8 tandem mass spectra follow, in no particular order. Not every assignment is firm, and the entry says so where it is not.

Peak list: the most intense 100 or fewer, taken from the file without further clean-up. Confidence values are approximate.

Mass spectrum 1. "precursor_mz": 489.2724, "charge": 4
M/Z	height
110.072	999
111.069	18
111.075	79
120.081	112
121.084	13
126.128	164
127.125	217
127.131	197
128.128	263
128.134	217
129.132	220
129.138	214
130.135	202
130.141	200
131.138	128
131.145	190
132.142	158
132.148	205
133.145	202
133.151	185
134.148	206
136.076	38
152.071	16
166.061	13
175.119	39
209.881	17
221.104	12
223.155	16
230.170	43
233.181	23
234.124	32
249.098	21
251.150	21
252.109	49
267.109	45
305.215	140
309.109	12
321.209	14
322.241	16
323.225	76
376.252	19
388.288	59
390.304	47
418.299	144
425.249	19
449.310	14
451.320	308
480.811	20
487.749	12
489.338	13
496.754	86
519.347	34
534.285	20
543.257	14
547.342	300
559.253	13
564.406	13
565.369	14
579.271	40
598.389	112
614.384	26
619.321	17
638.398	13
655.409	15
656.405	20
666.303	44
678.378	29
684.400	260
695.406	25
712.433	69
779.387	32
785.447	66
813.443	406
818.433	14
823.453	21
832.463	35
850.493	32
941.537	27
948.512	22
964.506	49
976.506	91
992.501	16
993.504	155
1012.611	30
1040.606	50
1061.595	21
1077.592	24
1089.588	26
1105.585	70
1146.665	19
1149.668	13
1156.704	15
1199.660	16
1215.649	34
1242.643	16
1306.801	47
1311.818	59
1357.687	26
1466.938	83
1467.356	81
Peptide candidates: none found

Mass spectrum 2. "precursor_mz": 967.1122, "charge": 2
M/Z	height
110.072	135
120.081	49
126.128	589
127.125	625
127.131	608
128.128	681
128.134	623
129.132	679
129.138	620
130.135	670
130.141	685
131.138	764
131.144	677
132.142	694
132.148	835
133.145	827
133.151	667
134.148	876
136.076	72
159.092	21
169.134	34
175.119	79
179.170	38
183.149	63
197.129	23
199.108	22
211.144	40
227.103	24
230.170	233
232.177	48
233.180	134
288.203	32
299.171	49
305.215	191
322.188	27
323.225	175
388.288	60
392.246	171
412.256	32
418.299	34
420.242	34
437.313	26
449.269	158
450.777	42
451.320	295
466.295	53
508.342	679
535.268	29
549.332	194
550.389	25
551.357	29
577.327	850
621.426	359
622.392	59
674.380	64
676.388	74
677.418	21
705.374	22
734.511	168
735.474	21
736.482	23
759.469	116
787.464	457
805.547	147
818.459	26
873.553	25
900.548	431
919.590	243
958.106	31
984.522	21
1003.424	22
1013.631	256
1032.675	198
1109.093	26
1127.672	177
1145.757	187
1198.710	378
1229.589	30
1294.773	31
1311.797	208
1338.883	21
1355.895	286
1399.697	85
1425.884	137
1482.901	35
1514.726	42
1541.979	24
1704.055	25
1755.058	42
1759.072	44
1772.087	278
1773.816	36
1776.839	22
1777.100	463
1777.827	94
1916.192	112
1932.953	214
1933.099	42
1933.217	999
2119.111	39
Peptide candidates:
#1 (tmtpro)-SGQPILLNALIGK(tmtpro) at M+1 [very strong]
Backbone bonds with an ion: 12 of 12
Marked peaks:
451.320,y1
508.342,y2
621.426,y3
734.511,y4
805.547,y5
919.590,y6
1032.675,y7
1145.757,y8
1355.895,y10
392.246,b1
449.269,b2
577.327,b3
674.380,b4
787.464,b5
900.548,b6
1013.631,b7
1127.672,b8
1198.710,b9
1311.797,b10
1294.773,b10-17
549.332,a3
759.469,a5
958.106,precursor-17^2
183.149,int(PI-28)
211.144,int(PI)
299.171,int(LNA)
412.256,int(LLNA)
437.313,int(PILL)
551.357,int(PILLN)
622.392,int(PILLNA)
305.215,intact tag
126.128,reporter ion
127.125,reporter ion
127.131,reporter ion
128.128,reporter ion
128.134,reporter ion
129.132,reporter ion
129.138,reporter ion
130.135,reporter ion
130.141,reporter ion
131.138,reporter ion
131.144,reporter ion
132.142,reporter ion
132.148,reporter ion
133.145,reporter ion
133.151,reporter ion
134.148,reporter ion

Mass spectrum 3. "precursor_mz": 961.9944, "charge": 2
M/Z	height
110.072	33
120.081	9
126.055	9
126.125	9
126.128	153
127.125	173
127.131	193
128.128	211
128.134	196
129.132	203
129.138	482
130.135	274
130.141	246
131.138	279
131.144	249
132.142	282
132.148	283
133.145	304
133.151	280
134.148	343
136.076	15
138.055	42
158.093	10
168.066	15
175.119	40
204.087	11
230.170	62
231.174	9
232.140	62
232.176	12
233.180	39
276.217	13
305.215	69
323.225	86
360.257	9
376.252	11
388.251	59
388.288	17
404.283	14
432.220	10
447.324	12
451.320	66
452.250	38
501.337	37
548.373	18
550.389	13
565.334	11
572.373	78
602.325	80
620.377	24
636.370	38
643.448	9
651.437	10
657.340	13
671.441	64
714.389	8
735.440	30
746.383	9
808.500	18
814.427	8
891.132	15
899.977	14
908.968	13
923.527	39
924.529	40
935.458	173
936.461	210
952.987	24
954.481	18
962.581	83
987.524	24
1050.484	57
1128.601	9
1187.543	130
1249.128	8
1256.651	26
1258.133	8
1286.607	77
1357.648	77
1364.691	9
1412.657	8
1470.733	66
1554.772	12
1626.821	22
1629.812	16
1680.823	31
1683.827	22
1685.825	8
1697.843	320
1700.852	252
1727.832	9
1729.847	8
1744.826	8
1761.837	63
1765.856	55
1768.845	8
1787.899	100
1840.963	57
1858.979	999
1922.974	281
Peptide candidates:
#1 (tmtpro)-M(ox)LAVHDGFEGLAEGR at M+1 [very strong]
Backbone bonds with an ion: 10 of 14
Marked peaks:
175.119,y1
232.140,y2
432.220,y4
602.325,y6
935.458,y9
1050.484,y10
1187.543,y11
1286.607,y12
1357.648,y13
1470.733,y14
452.250,b1
565.334,b2
636.370,b3
735.440,b4
987.524,b6
158.093,y1-17
501.337,b2-64
572.373,b3-64
671.441,b4-64
808.500,b5-64
923.527,b6-64
1256.651,b9-64
1729.847,b14-18
952.987,precursor-17^2
110.072,Imm-H
120.081,Imm-F
305.215,intact tag
126.125,reporter ion
126.128,reporter ion
127.125,reporter ion
127.131,reporter ion
128.128,reporter ion
128.134,reporter ion
129.132,reporter ion
129.138,reporter ion
130.135,reporter ion
130.141,reporter ion
131.138,reporter ion
131.144,reporter ion
132.142,reporter ion
132.148,reporter ion
133.145,reporter ion
133.151,reporter ion
134.148,reporter ion
924.529,b6-64 iso1
936.461,y9 iso1

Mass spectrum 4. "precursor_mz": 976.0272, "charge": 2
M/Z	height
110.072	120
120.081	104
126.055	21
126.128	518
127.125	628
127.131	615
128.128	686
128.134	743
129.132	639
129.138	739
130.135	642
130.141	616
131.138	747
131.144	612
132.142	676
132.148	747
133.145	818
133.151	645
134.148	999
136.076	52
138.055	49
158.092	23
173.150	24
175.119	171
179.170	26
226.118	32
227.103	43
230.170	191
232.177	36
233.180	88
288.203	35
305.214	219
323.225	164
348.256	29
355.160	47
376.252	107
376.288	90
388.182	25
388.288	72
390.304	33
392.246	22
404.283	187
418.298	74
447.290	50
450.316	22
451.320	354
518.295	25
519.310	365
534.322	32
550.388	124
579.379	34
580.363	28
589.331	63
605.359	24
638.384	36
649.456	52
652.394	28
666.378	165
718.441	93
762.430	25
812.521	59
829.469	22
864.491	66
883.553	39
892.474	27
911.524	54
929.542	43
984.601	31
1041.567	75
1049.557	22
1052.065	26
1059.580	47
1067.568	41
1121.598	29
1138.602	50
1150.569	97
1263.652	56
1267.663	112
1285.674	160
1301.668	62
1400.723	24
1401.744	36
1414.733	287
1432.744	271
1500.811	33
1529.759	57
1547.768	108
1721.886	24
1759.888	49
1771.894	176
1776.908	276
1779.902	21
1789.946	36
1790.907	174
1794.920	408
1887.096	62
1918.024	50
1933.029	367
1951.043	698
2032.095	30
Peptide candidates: none found

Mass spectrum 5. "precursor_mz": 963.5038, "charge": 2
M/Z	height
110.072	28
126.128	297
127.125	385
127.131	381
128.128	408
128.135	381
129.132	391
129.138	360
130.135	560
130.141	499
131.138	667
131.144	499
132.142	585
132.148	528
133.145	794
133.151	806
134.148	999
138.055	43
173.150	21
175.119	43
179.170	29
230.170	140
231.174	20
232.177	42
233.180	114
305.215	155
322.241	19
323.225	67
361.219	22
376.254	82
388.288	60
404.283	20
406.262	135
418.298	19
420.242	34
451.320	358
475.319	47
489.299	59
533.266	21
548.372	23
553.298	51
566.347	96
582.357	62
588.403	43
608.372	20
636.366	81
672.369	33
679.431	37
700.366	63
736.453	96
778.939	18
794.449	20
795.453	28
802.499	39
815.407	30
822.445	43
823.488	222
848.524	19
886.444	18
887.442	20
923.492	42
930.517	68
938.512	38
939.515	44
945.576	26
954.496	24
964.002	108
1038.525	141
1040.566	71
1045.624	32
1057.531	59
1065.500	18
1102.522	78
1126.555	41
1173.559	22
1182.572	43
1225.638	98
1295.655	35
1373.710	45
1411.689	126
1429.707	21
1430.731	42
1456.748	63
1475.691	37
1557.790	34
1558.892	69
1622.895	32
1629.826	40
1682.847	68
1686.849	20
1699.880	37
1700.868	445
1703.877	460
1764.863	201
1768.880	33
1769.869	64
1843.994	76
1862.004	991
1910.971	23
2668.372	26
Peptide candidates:
#1 (tmtpro)-TM(ox)FWTDSGLDK(tmtpro) at M+1 [very strong]
Backbone bonds with an ion: 10 of 10
Marked peaks:
451.320,y1
566.347,y2
679.431,y3
736.453,y4
823.488,y5
938.512,y6
1225.638,y8
406.262,b1
553.298,b2
700.366,b3
886.444,b4
1102.522,b6
489.299,b2-64
636.366,b3-64
822.445,b4-64
923.492,b5-64
1038.525,b6-64
1182.572,b8-64
1295.655,b9-64
672.369,a3
954.496,precursor-17^2
305.215,intact tag
126.128,reporter ion
127.125,reporter ion
127.131,reporter ion
128.128,reporter ion
128.135,reporter ion
129.132,reporter ion
129.138,reporter ion
130.135,reporter ion
130.141,reporter ion
131.138,reporter ion
131.144,reporter ion
132.142,reporter ion
132.148,reporter ion
133.145,reporter ion
133.151,reporter ion
134.148,reporter ion
887.442,b4 iso1
939.515,y6 iso1

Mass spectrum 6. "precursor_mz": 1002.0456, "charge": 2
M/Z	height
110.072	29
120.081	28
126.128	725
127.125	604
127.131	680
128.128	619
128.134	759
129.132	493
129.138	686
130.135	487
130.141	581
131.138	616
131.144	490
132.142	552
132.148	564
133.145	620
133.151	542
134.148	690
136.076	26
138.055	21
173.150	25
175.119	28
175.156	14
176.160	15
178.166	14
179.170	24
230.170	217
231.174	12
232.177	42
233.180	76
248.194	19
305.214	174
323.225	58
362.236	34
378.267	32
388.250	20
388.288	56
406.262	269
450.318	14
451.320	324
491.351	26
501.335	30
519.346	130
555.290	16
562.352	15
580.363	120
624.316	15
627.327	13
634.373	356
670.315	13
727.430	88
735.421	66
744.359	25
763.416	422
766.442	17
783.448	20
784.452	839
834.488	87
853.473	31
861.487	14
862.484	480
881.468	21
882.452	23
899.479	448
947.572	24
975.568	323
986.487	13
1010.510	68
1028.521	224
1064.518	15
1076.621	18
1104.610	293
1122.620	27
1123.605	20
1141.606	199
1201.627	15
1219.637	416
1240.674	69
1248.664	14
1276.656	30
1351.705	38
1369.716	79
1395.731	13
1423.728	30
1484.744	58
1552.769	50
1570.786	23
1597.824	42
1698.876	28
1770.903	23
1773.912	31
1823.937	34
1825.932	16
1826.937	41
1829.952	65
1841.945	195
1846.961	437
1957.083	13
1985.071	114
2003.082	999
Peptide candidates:
#1 (tmtpro)-TIDEVIEN(deam)GFEK(tmtpro) [very strong]
Backbone bonds with an ion: 11 of 11
Marked peaks:
451.320,y1
580.363,y2
727.430,y3
784.452,y4
899.479,y5
1028.521,y6
1141.606,y7
1240.674,y8
1369.716,y9
1484.744,y10
1597.824,y11
406.262,b1
519.346,b2
634.373,b3
763.416,b4
862.484,b5
975.568,b6
1104.610,b7
1219.637,b8
1276.656,b9
1423.728,b10
1552.769,b11
562.352,y2-18
766.442,y4-18
881.468,y5-18
882.452,y5-17
1010.510,y6-18
1123.605,y7-18
1351.705,y9-18
501.335,b2-18
1201.627,b8-18
378.267,a1
491.351,a2
735.421,a4
834.488,a5
947.572,a6
1076.621,a7
1248.664,a9
1395.731,a10
2003.082,precursor
120.081,Imm-F
305.214,intact tag
126.128,reporter ion
127.125,reporter ion
127.131,reporter ion
128.128,reporter ion
128.134,reporter ion
129.132,reporter ion
129.138,reporter ion
130.135,reporter ion
130.141,reporter ion
131.138,reporter ion
131.144,reporter ion
132.142,reporter ion
132.148,reporter ion
133.145,reporter ion
133.151,reporter ion
134.148,reporter ion

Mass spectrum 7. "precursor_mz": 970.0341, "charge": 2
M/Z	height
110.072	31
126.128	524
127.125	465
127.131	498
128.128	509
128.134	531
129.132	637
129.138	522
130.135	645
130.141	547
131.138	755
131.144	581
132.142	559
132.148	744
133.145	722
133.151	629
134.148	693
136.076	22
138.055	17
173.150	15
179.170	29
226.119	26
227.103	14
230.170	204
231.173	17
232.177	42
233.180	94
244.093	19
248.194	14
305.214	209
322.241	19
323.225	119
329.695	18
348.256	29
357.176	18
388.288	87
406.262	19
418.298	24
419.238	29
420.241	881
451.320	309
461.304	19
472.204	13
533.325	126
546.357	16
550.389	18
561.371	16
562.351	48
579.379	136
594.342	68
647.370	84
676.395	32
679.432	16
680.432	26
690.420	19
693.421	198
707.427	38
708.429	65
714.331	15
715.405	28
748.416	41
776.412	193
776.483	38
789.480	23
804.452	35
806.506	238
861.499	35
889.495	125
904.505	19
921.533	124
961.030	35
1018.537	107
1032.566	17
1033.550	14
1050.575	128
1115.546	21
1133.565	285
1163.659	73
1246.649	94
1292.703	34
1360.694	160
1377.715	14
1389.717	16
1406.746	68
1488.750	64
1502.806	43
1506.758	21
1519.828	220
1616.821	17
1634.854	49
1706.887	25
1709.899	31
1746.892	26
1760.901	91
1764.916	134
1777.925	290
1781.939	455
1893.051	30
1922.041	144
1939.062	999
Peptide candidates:
#1 (tmtpro)-N(deam)INEIEDLNQK(tmtpro) [very strong]
Backbone bonds with an ion: 10 of 10
Marked peaks:
451.320,y1
579.379,y2
693.421,y3
806.506,y4
921.533,y5
1050.575,y6
1163.659,y7
1292.703,y8
1406.746,y9
1519.828,y10
420.241,b1
533.325,b2
647.370,b3
776.412,b4
889.495,b5
1018.537,b6
1133.565,b7
1246.649,b8
1360.694,b9
1488.750,b10
561.371,y2-18
562.351,y2-17
676.395,y3-17
789.480,y4-17
904.505,y5-17
1032.566,y6-18
1033.550,y6-17
1389.717,y9-17
1502.806,y10-17
1115.546,b7-18
748.416,a4
861.499,a5
961.030,precursor-18^2
1939.062,precursor
244.093,int(NE)
357.176,int(INE)
472.204,int(EDLN)
305.214,intact tag
126.128,reporter ion
127.125,reporter ion
127.131,reporter ion
128.128,reporter ion
128.134,reporter ion
129.132,reporter ion
129.138,reporter ion
130.135,reporter ion
130.141,reporter ion
131.138,reporter ion
131.144,reporter ion
132.142,reporter ion
132.148,reporter ion
133.145,reporter ion
133.151,reporter ion
134.148,reporter ion

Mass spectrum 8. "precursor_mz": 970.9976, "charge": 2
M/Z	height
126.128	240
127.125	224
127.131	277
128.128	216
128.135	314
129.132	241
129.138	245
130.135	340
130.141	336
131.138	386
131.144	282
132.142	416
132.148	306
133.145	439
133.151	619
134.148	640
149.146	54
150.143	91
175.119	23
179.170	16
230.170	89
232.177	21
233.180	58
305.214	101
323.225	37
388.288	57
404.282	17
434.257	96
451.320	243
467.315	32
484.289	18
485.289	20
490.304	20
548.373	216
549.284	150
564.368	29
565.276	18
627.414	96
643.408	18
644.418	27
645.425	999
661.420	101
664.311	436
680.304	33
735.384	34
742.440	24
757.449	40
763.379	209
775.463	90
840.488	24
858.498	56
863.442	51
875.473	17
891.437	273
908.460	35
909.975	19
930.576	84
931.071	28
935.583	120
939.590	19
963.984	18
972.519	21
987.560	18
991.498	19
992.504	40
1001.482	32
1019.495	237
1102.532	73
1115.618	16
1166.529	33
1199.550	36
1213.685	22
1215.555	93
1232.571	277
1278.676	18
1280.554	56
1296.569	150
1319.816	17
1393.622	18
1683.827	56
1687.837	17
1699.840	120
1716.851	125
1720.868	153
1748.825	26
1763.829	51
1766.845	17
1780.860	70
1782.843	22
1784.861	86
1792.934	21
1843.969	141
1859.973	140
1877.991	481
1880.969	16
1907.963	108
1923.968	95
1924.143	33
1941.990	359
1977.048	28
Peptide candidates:
#1 (tmtpro)-EDDVQQM(ox)NP(ox)PK(tmtpro) [very weak]
Marked peaks:
451.320,y1
548.373,y2
661.420,y3
775.463,y4
434.257,b1
549.284,b2
664.311,b3
763.379,b4
891.437,b5
1019.495,b6
1166.529,b7
1393.622,b9
643.408,y3-18
757.449,y4-18
858.498,y5-64
1213.685,y8-64
1001.482,b6-18
1102.532,b7-64
735.384,a4
863.442,a5
991.498,a6
305.214,intact tag
126.128,reporter ion
127.125,reporter ion
127.131,reporter ion
128.128,reporter ion
128.135,reporter ion
129.132,reporter ion
129.138,reporter ion
130.135,reporter ion
130.141,reporter ion
131.138,reporter ion
131.144,reporter ion
132.142,reporter ion
132.148,reporter ion
133.145,reporter ion
133.151,reporter ion
134.148,reporter ion

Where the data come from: Species of origin: Python bivittatus. Digestion: trypsin. Data acquired on Q Exactive HF-X. Processing: isotope clusters collapsed and converted to charge 1; other peaks left as measured.